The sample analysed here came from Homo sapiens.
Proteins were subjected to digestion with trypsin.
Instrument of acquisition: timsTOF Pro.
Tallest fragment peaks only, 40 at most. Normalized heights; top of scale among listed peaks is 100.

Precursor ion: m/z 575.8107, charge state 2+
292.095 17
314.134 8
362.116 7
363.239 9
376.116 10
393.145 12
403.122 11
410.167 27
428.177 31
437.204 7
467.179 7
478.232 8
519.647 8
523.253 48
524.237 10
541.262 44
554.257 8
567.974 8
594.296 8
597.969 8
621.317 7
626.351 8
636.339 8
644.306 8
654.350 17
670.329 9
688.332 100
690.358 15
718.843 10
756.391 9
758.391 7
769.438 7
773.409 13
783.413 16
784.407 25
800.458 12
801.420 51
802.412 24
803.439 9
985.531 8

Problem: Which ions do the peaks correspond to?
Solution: 314.134 PDT internal; 410.167 b4-H2O; 428.177 b4; 523.253 b5-H2O; 524.237 b5-NH3; 541.262 b5; 670.329 b6-H2O; 688.332 b6; 783.413 b7-H2O; 801.420 b7; 985.531 b9

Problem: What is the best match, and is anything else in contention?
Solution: NPDTIFILAF [almost certain, 98%]

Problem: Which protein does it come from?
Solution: IQ motif and SEC7 domain-containing protein 2 (IQSEC2, Q5JU85), residues 877 to 886; the same sequence is also encoded elsewhere (other genes: 2).

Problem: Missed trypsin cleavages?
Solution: None were missed.

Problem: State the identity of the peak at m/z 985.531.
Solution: That peak, m/z 985.531, is b9: the first 9 residues (NPDTIFILA), charge 1+.

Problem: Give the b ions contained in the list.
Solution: b4, b5, b6, b7 and b9.